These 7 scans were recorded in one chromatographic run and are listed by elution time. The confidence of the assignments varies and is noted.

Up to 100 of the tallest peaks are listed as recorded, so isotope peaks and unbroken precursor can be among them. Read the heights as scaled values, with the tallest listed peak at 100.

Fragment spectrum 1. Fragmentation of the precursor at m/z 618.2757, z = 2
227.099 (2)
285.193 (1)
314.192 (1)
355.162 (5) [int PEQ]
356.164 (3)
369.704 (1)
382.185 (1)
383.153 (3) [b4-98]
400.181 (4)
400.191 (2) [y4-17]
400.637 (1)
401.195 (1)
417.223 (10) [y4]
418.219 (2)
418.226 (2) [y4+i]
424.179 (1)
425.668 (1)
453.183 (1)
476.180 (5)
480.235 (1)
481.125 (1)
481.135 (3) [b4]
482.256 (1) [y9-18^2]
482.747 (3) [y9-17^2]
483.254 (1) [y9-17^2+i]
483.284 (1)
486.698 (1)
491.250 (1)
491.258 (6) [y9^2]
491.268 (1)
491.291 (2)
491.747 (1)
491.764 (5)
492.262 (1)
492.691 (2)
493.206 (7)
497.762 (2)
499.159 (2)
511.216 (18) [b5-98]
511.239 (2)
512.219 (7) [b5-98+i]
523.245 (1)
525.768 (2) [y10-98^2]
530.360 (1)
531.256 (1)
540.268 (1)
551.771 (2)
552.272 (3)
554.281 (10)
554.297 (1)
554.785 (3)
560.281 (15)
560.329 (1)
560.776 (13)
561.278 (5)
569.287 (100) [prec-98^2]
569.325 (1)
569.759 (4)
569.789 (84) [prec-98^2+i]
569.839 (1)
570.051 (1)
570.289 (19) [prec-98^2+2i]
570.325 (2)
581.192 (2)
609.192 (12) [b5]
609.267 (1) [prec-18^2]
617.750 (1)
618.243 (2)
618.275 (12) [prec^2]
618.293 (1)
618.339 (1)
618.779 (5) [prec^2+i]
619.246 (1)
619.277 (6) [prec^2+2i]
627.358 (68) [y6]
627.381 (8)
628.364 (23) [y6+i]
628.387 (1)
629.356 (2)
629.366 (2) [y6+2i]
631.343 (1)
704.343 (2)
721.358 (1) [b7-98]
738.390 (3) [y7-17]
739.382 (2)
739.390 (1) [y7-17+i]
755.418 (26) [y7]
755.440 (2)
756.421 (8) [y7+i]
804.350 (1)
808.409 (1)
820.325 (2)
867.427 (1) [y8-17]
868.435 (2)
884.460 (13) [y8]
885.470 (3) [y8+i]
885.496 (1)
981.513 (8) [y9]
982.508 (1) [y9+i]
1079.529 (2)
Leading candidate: SS[+79.9663]PEQPIGQGR
ID confidence: highly likely
Competing matches: S[+79.9663]SPEQPIGQGR [less likely]

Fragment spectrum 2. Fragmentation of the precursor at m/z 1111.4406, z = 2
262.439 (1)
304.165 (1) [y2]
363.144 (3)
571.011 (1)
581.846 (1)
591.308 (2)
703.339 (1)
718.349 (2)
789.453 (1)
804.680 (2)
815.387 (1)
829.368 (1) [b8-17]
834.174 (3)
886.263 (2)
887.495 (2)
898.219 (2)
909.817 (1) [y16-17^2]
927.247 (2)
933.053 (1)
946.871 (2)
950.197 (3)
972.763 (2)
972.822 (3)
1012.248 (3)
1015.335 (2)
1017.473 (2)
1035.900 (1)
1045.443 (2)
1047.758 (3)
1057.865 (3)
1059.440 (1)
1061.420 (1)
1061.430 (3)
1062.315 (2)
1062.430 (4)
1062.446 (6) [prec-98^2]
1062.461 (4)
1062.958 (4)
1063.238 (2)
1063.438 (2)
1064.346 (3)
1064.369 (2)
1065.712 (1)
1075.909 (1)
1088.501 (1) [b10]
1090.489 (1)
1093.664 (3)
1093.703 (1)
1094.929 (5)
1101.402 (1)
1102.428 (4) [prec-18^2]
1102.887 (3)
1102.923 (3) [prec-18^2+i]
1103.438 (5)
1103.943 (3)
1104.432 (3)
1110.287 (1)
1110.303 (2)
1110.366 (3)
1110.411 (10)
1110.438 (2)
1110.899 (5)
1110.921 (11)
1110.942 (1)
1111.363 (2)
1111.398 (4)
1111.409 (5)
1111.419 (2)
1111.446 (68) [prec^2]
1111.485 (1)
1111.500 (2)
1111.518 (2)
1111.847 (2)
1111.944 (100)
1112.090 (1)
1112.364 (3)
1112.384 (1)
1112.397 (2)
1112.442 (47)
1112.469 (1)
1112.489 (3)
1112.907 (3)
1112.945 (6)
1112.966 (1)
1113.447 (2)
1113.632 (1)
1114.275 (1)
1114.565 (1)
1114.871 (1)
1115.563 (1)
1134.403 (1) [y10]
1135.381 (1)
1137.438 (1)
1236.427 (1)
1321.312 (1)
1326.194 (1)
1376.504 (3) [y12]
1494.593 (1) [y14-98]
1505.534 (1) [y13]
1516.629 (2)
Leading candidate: SSLVNESENQSSSSDS[+79.9663]EAER
ID confidence: about even
Competing matches: SSLVNESENQSSSS[+79.9663]DSEAER [less likely]; SSLVNESENQSS[+79.9663]SSDSEAER [less likely]; SSLVNESENQSSS[+79.9663]SDSEAER [less likely]

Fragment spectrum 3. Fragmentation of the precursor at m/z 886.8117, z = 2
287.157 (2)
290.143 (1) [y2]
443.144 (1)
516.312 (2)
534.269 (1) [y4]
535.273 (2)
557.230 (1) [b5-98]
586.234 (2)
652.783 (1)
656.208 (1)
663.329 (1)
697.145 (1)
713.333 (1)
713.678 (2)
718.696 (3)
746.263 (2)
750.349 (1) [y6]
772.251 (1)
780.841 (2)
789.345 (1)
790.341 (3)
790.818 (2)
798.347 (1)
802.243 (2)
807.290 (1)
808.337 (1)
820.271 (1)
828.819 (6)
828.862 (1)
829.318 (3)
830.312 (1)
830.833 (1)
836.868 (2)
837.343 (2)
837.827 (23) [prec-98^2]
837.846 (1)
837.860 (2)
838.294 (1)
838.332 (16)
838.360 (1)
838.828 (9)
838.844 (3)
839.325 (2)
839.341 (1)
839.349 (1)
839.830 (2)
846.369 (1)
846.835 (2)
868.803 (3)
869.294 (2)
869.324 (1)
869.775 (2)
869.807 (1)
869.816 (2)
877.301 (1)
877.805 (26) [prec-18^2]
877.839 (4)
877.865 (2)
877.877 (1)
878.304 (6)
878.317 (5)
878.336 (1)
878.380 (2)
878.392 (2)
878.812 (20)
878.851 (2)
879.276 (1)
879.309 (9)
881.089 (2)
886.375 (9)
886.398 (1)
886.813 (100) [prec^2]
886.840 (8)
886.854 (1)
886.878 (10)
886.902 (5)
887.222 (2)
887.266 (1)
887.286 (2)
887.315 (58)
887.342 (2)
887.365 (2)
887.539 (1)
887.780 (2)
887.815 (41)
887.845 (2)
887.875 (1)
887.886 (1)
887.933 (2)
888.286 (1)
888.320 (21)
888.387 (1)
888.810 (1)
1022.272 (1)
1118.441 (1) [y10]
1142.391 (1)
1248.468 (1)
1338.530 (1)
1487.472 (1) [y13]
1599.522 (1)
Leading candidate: ERS[+79.9663]DSGGS[+79.9663]SSEPFDR
ID confidence: about even
Competing matches: ERSDS[+79.9663]GGS[+79.9663]SSEPFDR [less likely]; ERS[+79.9663]DSGGSS[+79.9663]SEPFDR [less likely]; ERSDS[+79.9663]GGSS[+79.9663]SEPFDR [less likely]

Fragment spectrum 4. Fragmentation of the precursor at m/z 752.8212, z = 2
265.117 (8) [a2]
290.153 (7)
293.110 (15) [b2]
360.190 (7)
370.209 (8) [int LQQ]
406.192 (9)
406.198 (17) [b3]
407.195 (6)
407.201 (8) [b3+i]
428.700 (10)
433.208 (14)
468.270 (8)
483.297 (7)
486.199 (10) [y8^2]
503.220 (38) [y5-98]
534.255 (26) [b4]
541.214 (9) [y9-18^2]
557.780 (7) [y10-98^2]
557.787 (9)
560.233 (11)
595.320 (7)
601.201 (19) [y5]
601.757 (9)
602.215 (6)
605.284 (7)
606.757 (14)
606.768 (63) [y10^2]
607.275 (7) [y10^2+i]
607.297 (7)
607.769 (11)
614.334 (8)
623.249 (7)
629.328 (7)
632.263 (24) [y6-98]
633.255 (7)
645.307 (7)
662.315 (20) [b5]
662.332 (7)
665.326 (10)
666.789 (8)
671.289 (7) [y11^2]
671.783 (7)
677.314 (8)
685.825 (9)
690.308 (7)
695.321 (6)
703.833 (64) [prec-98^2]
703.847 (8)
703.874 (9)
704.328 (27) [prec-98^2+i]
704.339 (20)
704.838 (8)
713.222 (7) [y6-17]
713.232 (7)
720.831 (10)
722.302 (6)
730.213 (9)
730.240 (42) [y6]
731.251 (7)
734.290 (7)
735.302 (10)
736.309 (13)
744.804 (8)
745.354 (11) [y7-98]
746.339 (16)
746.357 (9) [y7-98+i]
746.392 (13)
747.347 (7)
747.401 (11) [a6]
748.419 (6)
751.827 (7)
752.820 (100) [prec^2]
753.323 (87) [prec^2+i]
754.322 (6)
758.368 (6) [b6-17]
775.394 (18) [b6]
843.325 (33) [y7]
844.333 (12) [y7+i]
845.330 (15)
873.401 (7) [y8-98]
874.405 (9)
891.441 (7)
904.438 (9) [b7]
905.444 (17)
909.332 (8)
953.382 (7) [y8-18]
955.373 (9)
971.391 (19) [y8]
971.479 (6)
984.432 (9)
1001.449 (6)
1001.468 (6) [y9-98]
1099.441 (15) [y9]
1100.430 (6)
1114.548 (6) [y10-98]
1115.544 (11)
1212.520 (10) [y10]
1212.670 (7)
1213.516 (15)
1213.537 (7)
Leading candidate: YELQQLEGSS[+79.9663]DR
ID confidence: about even
Competing matches: YELQQLEGS[+79.9663]SDR [about even]

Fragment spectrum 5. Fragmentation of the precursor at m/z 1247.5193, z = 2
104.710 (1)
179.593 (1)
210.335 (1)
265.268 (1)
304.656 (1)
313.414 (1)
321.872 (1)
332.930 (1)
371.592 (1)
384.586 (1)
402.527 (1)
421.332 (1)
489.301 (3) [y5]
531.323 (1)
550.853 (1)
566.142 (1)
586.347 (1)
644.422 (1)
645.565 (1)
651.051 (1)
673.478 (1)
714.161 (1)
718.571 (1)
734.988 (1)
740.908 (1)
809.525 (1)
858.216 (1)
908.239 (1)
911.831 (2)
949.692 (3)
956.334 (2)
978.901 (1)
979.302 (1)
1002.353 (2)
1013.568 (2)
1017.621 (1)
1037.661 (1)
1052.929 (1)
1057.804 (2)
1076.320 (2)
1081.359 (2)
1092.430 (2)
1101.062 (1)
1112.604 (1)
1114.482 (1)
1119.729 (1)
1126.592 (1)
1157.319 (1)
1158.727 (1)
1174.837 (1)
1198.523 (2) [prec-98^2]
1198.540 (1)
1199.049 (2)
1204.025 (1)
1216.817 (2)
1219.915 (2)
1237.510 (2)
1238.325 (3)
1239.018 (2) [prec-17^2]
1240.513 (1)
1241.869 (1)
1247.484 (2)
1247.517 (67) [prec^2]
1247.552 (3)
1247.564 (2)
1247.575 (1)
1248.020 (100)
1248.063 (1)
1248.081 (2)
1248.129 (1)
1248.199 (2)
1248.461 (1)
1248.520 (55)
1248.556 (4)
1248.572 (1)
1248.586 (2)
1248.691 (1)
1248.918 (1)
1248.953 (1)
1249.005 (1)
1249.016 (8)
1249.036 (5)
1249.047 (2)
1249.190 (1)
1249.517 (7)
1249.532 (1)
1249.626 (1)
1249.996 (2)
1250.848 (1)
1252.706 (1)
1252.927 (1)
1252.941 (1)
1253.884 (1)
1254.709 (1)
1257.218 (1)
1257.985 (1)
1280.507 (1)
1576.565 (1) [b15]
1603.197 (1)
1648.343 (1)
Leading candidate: T[+79.9663]GSGS[+79.9663]PFAGNSPAREGEQDAASLK
ID confidence: less likely
Competing matches: T[+79.9663]GSGSPFAGNS[+79.9663]PAREGEQDAASLK [less likely]; T[+79.9663]GS[+79.9663]GSPFAGNSPAREGEQDAASLK [less likely]

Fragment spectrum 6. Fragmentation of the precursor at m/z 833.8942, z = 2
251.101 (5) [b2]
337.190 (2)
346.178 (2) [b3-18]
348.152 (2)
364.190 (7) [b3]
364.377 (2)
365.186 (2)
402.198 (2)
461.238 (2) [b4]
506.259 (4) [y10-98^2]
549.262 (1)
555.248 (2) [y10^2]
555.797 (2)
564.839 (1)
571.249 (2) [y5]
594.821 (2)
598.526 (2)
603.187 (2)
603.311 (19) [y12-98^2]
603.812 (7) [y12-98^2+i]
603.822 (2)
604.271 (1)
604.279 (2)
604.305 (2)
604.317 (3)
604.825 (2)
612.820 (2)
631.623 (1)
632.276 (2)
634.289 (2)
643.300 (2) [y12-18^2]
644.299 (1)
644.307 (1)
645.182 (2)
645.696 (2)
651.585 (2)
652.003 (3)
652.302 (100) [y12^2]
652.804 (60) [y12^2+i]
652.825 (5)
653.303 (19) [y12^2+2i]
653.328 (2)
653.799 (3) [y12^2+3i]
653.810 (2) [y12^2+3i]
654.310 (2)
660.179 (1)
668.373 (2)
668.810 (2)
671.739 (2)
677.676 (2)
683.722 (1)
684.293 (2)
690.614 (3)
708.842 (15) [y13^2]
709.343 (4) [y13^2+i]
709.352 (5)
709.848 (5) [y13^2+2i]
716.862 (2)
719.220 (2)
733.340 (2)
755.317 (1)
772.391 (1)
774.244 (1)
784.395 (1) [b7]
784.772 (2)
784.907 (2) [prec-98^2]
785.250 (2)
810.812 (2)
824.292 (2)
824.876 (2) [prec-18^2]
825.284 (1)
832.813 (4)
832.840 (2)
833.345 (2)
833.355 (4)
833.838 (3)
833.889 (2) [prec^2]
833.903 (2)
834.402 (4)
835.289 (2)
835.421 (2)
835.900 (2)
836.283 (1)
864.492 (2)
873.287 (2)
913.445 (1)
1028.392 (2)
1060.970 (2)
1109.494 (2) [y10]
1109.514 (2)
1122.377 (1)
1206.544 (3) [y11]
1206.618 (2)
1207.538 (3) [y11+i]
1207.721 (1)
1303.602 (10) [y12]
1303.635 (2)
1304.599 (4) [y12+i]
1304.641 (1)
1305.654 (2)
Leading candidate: SYLPPPEQPSS[+79.9663]GSLK
ID confidence: about even
Competing matches: SYLPPPEQPSSGS[+79.9663]LK [about even]; SYLPPPEQPS[+79.9663]SGSLK [less likely]

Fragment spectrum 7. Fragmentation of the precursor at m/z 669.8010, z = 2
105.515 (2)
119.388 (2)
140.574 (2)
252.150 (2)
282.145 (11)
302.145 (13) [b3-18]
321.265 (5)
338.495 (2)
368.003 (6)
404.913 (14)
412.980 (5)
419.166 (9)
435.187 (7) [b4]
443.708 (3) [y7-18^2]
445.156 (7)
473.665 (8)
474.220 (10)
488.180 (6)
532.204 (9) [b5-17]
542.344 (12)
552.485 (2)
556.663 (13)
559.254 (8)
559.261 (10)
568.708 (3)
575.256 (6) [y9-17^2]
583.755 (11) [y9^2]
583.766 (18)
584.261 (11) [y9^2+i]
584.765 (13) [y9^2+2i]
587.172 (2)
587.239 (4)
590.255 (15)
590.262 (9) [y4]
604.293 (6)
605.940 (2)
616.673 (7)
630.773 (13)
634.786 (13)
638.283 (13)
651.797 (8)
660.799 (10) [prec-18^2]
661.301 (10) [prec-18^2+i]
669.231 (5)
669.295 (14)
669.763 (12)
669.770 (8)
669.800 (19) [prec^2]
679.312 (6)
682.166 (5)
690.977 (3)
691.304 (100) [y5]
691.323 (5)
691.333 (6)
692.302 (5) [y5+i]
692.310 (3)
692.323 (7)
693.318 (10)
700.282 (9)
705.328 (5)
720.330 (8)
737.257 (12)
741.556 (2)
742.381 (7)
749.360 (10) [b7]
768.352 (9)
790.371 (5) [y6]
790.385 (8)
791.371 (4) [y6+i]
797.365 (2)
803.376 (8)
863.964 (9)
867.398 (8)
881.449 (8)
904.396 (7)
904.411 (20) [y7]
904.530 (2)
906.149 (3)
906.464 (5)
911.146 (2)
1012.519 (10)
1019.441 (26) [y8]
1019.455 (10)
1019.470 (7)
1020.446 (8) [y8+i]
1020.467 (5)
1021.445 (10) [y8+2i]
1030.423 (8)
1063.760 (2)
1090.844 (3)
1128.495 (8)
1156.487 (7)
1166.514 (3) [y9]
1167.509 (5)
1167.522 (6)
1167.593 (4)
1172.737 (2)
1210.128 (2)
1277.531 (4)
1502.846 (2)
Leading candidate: ATFDNVTSY[+79.9663]LK
ID confidence: almost certain
Competing matches: none

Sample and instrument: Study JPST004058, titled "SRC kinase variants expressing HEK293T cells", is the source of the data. Origin (species): Homo sapiens. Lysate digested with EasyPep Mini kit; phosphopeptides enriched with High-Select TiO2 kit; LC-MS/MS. Experimental condition: strain: HEK293T; material: cell lysate; extract: TiO2 phosphopeptide enrichment. Enzyme: trypsin.